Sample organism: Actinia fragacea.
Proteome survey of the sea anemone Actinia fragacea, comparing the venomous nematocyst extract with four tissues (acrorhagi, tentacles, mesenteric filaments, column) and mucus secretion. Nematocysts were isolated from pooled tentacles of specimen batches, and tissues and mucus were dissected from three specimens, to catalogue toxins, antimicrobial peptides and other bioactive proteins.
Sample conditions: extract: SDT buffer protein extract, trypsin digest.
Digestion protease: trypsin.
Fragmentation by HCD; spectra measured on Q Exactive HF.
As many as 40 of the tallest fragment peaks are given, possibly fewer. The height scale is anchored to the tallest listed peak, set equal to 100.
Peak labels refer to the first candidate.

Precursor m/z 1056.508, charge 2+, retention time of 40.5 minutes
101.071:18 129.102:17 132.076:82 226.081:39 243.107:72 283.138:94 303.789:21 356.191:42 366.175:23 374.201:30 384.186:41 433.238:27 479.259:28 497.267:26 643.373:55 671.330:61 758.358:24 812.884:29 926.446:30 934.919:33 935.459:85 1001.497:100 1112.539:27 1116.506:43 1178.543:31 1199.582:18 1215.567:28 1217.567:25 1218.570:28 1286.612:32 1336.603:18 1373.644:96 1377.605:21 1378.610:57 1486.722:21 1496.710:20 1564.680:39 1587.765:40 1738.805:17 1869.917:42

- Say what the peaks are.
  374.201 y4 | 671.330 y7 | 758.358 y8 | 1001.497 y10 | 1116.506 y11 | 1215.567 y12 | 1286.612 y13 | 1373.644 y14 | 1486.722 y15 | 1587.765 y16 | 1869.917 y19 | 935.459 y19++ | 243.107 b2 | 1738.805 b17 | 356.191 y4-H2O | 926.446 y19-H2O++ | 226.081 b2-NH3 | 283.138 int QPG | 384.186 int PGQT | 497.267 int PGQTI | 101.071 imm(Q)

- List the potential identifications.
  NQPGQTISAVDKDSPAEQGGL
Chance of being right: 0.99
Other possibilities: n/a

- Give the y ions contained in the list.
  y4, y7, y8, y10, y11, y12, y13, y14, y15, y16 and y19.

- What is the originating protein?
  Na(+)/H(+) exchange regulatory cofactor NHE-RF1-like (LOC116300885, A0A6P8IG82, Actinia tenebrosa), residues 31 to 51.

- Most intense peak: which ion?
  m/z 1001.497 = y10; the last 10 residues (KDSPAEQGGL), charge 1+.